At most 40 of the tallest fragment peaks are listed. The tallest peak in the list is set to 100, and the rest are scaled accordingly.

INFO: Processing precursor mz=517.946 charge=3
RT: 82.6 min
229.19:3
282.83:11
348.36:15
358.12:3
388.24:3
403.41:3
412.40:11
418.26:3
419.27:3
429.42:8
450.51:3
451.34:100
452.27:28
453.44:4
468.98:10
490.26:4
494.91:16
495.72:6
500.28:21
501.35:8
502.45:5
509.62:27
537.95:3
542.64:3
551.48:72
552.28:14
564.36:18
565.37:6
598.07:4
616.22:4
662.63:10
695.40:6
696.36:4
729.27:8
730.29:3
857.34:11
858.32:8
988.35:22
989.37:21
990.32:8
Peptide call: DLEEEIQMLK(+304.21)
ID confidence: confident, 99%
Modified residues: a TMTpro tag on K10
Theoretical neutral mass: 1550.8187 Da
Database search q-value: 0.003
Protein's organism: Homo sapiens
Precursor neutral mass: 1550.816 Da
Residues whose order the peaks leave open: D1-L2
Peaks accounted for: 229.19 [b2] | 282.83 [y2^2] | 348.36 [y3^2] | 358.12 [b3] | 412.40 [y4^2] | 451.34 [y1] | 452.27 [y1 isotope] | 468.98 [y5^2] | 494.91 [b8^2] | 551.48 [b9^2] | 564.36 [y2] | 565.37 [y2 isotope] | 616.22 [b5] | 662.63 [y8^2] | 695.40 [y3] | 696.36 [y3 isotope] | 729.27 [b6] | 730.29 [b6 isotope] | 857.34 [b7] | 858.32 [b7 isotope] | 988.35 [b8]

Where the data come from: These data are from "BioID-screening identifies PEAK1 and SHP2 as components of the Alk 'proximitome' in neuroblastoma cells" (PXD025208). The sample was obtained from Homo sapiens. For digestion, trypsin was used. The measurements used Orbitrap Fusion Lumos as the mass spectrometer and CID for fragmentation. MS2 resolution: low (0.5 m/z tolerance).